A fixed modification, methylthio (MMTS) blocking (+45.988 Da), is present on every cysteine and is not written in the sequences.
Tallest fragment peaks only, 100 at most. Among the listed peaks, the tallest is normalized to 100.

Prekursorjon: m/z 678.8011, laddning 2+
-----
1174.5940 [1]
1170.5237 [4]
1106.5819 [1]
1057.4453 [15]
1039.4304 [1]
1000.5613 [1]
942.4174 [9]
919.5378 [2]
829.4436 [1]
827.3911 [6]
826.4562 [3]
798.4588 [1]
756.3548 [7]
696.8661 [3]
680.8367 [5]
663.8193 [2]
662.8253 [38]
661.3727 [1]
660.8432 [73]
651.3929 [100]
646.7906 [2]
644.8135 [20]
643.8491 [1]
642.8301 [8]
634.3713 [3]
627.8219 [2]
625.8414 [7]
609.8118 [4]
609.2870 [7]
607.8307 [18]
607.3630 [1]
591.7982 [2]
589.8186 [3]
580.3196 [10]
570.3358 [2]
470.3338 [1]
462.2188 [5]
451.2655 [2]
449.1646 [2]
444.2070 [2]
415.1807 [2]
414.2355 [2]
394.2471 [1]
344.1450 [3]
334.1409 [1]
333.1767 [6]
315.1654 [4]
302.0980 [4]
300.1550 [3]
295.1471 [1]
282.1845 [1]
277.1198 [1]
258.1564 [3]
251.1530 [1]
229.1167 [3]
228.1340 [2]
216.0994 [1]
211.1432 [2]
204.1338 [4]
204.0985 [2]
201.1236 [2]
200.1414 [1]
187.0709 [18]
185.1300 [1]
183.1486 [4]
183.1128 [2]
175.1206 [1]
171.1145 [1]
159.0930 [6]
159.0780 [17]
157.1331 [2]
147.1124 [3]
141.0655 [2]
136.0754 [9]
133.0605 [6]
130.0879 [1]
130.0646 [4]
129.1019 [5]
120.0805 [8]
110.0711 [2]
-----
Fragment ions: 187.0709 = b2 | 159.0780 = a2 | 1057.4453 = y9 | 942.4174 = y8 | 120.0805 = immonium F | 756.3548 = y6 | 609.2870 = y5 | 827.3911 = y7 | 333.1767 = y3 | 129.1019 = y1-H2O | 462.2188 = y4 | 204.1338 = y2 | 1170.5237 = y10 | 315.1654 = y3-H2O | 302.0980 = internal DDA | 147.1124 = y1 | 300.1550 = b3 | 344.1450 = internal LDD | 444.2070 = y4-H2O | 449.1646 = internal DDAF | 415.1807 = b4 | 130.0879 = y1-NH3 | 334.1409 = internal DAF | 1039.4304 = y9-H2O
Match: DALDDAFFEEGK
Match confidence: near certain, 99%
Mods: none
Elemental formula: C60H85N13O23
Theoretical neutral mass: 1355.5881 Da
Precursor error: -0.4 ppm
Share of listed intensity explained: 26%
Backbone bonds with an ion: 10 of 11
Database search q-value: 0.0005
Observed mass: 1355.588 Da
Residues whose order the peaks leave open: D1-A2

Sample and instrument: Digestion: trypsin. The spectra come from Orbitrap Exploris 480, and fragmentation was by HCD.